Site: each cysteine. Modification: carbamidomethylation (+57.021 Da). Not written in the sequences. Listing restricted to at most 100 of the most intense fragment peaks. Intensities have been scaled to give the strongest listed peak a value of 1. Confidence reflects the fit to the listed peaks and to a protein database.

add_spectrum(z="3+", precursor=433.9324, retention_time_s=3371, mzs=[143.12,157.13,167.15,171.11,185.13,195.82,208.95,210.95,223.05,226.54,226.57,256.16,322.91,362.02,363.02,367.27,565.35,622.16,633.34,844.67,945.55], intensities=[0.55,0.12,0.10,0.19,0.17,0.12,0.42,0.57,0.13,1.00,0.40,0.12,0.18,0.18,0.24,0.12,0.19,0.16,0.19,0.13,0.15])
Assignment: AVALAIKEMVVR
Confidence in the match: good
PTMs: none; Molecular formula: C58H106N16O15S; Calculated mass: 1298.7744 Da; Explained intensity: 25%; Cleavages seen: 3 of 11; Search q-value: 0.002; From protein: Methylthioribose-1-phosphate isomerase (mtnA, A0A1M7RUE6); Observed mass: 1298.775 Da
Peak assignments:
| m/z | ion |
|---|---|
| 633.34 | y5 |
| 945.55 | y8 |
| 565.35 | y10(2+) |
| 171.11 | b2 |
| 143.12 | a2 |
| 256.16 | internal ALA |

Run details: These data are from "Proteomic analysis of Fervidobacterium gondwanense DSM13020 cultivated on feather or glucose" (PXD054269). The sample was obtained from Fervidobacterium gondwanense DSM 13020. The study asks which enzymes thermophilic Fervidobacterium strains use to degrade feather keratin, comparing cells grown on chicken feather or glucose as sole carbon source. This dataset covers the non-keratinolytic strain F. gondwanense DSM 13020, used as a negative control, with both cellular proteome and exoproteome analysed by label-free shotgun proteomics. Experimental condition: strain: DSM 13020; genome: CP126501. Digested with trypsin. Which instrument? Orbitrap Exploris 480.